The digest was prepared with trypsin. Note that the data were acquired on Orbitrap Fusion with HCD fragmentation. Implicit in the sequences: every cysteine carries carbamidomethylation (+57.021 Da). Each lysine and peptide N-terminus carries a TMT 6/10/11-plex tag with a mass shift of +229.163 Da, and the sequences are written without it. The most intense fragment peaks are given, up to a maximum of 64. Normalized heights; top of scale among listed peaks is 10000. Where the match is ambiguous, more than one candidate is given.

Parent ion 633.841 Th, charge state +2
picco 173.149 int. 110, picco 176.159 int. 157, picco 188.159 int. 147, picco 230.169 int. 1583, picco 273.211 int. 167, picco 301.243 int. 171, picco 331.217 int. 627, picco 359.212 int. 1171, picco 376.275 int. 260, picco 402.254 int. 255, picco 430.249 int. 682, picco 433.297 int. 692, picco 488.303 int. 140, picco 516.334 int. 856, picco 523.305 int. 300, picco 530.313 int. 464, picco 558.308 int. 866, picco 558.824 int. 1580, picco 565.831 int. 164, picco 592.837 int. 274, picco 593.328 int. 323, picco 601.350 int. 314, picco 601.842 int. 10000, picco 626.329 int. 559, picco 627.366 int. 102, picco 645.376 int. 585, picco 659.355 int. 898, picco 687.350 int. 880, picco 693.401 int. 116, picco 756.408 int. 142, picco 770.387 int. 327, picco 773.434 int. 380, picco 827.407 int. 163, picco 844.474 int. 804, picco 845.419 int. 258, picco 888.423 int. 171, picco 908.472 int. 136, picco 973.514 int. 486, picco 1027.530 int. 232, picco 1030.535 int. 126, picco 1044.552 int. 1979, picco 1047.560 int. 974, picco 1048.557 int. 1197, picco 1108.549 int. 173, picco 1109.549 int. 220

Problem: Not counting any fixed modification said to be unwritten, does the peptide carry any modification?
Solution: Yes, the peptide is modified: oxidation on M5.

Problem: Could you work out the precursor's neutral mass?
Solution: Neutral mass = 2 × (m/z − 1.00728) = 1265.667 Da.

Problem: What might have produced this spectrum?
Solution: EAQEM[+15.9949]GK, probability 0.99

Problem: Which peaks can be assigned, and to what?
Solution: parent-64(2+) (601.842); intact tag (230.169); b1 (359.212); a4 (659.355); b4 (687.350); b3 (558.308); y3-64 (516.334); y6-64 (844.474); y2 (433.297); b2 (430.249); a1 (331.217); y4-64 (645.376); a3 (530.313); y5-64 (773.434); b5-64 (770.387); y1 (376.275); a2 (402.254); b6-64 (827.407); y6 (908.472)

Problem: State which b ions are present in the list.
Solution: b1, b2, b3 and b4.